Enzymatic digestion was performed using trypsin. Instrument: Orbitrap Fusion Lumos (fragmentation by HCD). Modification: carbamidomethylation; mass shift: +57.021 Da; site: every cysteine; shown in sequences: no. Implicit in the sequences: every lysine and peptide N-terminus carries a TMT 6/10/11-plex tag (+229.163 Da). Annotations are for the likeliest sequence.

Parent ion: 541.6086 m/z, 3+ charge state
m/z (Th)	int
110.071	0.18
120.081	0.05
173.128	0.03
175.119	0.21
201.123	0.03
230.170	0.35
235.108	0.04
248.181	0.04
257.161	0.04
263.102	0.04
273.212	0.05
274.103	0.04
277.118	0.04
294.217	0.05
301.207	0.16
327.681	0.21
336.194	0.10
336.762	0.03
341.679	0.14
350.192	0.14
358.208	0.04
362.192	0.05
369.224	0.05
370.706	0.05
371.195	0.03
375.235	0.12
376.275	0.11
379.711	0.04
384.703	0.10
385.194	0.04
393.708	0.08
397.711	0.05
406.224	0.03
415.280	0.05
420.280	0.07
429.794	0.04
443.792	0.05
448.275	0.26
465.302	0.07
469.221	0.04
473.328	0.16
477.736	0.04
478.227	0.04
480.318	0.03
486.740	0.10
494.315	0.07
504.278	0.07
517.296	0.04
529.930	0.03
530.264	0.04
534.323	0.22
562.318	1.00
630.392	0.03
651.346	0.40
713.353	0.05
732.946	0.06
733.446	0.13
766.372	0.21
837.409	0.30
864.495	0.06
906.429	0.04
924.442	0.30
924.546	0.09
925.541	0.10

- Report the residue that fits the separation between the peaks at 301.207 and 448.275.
  The spacing of 147.068 matches phenylalanine (F), whose residue mass is 147.068.

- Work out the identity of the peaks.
  175.119 = y1, 375.235 = y3, 504.278 = y4, 651.346 = y5, 766.372 = y6, 837.409 = y7, 924.442 = y8, 301.207 = b1, 448.275 = b2, 562.318 = b3, 350.192 = b4++, 393.708 = b5++, 486.740 = b7++, 257.161 = y2-NH3, 358.208 = y3-NH3, 906.429 = y8-H2O, 341.679 = b4-NH3++, 384.703 = b5-H2O++, 385.194 = b5-NH3++, 477.736 = b7-H2O++, 478.227 = b7-NH3++, 273.212 = a1, 420.280 = a2, 534.323 = a3, 173.128 = internal TV-CO, 201.123 = internal TV, 235.108 = internal DF-CO, 263.102 = internal DF, 274.103 = internal SAD, 277.118 = internal FE, 110.071 = imm. H, 120.081 = imm. F, 230.170 = cleaved tag

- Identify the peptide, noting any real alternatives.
  AFNHSADFETVR [firm]

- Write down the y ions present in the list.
  y1, y3, y4, y5, y6, y7 and y8.